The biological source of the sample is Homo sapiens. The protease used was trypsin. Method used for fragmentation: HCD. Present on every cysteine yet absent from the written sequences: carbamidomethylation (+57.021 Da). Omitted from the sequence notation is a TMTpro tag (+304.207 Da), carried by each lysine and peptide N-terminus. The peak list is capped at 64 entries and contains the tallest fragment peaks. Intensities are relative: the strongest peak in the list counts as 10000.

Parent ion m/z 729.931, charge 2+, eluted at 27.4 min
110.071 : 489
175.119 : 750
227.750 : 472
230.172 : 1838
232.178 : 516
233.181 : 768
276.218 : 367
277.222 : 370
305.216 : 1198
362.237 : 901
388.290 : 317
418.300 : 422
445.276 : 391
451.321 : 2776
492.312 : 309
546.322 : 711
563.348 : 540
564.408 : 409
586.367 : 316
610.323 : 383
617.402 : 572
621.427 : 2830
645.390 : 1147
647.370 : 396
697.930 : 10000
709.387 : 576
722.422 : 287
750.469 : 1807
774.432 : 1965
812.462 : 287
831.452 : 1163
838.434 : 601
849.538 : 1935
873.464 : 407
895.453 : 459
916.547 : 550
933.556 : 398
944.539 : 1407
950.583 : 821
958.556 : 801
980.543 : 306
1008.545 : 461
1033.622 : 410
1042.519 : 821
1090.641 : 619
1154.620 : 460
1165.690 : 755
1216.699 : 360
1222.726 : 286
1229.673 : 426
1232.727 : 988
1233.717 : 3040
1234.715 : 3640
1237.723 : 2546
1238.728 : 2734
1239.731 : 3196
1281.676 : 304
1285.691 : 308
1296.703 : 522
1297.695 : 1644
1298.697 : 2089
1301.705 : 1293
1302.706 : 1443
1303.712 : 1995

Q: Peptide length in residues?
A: A total of 8 residues.

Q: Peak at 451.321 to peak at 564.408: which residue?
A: Gap: 113.087 | Match: leucine or isoleucine (L/I) | Residue mass: 113.084

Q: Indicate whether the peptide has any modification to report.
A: Yes. On the peptide: oxidation on M2.

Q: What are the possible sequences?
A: GM[Oxidation]TVEGLK
Reliability: 99%

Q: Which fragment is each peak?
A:
* 697.930 = parent-CH4SO++
* 621.427 = y3+
* 451.321 = y1+
* 774.432 = b5-CH4SO+
* 849.538 = y5+
* 750.469 = y4+
* 944.539 = b7-CH4SO+
* 305.216 = tag ion
* 831.452 = b6-CH4SO+
* 645.390 = b4-CH4SO+
* 362.237 = b1+
* 950.583 = y6+
* 546.322 = b3-CH4SO+
* 838.434 = b5+
* 709.387 = b4+
* 1008.545 = b7+
* 895.453 = b6+
* 1033.622 = y7-CH4SO+
* 564.408 = y2+
* 933.556 = y6-NH3+
* 445.276 = b2-CH4SO+
* 610.323 = b3+
* 980.543 = a7+